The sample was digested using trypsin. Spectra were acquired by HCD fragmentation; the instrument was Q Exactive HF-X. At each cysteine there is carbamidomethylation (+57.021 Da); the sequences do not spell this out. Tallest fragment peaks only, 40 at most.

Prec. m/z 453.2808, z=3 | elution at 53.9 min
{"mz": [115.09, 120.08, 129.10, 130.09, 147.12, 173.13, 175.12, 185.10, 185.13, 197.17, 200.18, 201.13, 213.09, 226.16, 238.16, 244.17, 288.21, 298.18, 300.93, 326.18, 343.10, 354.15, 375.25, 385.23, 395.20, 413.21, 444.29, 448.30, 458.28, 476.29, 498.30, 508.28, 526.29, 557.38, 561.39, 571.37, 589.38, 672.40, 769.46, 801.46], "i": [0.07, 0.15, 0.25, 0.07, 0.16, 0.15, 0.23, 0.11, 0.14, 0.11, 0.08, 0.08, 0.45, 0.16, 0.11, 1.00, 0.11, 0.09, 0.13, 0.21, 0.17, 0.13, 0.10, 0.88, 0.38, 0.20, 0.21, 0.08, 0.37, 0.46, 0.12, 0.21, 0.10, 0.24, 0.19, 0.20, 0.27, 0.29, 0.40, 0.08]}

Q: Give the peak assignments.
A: 147.12 (y1+), 244.17 (y2+), 444.29 (y4+), 557.38 (y5+), 672.40 (y6+), 769.46 (y7+), 385.23 (y7++), 375.25 (b3+), 476.29 (b4+), 589.38 (b5+), 801.46 (b7+), 129.10 (y1-H2O+), 130.09 (y1-NH3+), 226.16 (y2-H2O+), 458.28 (b4-H2O+), 571.37 (b5-H2O+), 200.18 (a2+), 448.30 (a4+), 561.39 (a5+), 173.13 (int IS-CO), 185.10 (int PD-CO), 201.13 (int IS), 213.09 (int PD), 298.18 (int SIP), 326.18 (int IPD), 413.21 (int PDIS), 526.29 (int PDISI), 120.08 (immonium F)

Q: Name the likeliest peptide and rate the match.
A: KVFTIPDISIPK [99%]

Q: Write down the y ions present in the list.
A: y1, y2, y4, y5, y6 and y7.